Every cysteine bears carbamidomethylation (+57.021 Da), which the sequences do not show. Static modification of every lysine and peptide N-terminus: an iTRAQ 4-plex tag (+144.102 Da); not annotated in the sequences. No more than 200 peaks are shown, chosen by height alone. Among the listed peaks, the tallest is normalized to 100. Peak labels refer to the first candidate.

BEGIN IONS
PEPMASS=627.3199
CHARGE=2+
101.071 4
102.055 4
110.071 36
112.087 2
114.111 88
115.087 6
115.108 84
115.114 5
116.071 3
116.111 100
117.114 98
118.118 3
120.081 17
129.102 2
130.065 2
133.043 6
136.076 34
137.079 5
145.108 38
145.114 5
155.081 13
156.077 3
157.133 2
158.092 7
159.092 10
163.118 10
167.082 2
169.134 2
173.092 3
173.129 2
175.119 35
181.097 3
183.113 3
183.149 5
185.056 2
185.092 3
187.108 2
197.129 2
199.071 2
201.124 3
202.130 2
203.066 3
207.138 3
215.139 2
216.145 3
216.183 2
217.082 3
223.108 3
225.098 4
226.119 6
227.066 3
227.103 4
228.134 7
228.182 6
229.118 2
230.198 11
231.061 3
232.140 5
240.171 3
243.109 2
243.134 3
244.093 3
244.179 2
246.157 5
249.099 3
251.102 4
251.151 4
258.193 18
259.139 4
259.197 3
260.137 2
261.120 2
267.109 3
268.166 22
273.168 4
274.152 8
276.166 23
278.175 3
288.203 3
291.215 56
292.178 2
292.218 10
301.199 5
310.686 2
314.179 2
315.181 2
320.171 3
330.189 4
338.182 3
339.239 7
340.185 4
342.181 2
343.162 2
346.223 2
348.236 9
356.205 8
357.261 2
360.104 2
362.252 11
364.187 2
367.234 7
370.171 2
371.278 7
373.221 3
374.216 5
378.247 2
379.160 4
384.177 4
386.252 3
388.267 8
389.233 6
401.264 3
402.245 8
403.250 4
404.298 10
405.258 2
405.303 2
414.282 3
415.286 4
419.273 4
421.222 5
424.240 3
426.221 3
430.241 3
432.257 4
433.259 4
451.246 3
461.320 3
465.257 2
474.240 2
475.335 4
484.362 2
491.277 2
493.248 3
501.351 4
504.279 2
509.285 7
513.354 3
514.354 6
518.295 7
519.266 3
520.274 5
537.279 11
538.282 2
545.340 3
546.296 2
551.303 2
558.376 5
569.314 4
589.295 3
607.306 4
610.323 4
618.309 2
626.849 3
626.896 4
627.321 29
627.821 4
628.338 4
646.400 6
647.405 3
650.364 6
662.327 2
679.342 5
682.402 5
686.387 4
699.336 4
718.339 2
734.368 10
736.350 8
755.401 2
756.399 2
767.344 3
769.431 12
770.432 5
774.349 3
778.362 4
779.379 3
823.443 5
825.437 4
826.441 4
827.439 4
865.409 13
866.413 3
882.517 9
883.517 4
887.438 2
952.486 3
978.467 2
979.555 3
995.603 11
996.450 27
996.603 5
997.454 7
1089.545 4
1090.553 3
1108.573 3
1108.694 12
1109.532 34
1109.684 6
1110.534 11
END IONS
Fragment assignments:
116.111  tag reporter
117.114  tag reporter
114.111  tag reporter
115.108  tag reporter
145.108  intact tag
175.119  y1
627.321  p++
996.450  y8
276.166  y2
258.193  b1
865.409  y7
230.198  a1
734.368  y6
736.350  b5
158.092  y1-NH3
997.454  y8 isotope
518.295  y4
389.233  b2
520.274  b3
115.114  tag reporter
102.055  Imm-E
627.821  p++ isotope
607.306  b4
259.139  y2-NH3
589.295  b4-H2O
866.413  y7 isotope
118.118  tag reporter isotope
259.197  b1 isotope
978.467  b7
112.087  Imm-R-NH3
718.339  b5-H2O
Possible identities: {"LMMSELETR": "high, 99%"}
Monoisotopic mass: 1252.6277 Da
Explained intensity: 43%
Cleavages seen: 7 of 8
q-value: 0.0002
Protein match: Adenylate kinase 4, mitochondrial (Ak4, Q9WUR9)
Residues: 72-80
Species: Mus musculus
Observed mass: 1252.625 Da
Order taken from the database: L6-E7

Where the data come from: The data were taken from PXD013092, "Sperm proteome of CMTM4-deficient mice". The sample analysed here came from Mus musculus. Conditions of this sample: material: sperm; itraq mix: Cmtm4 knockout and wild type. The digestion used trypsin. Instrument used: Q Exactive.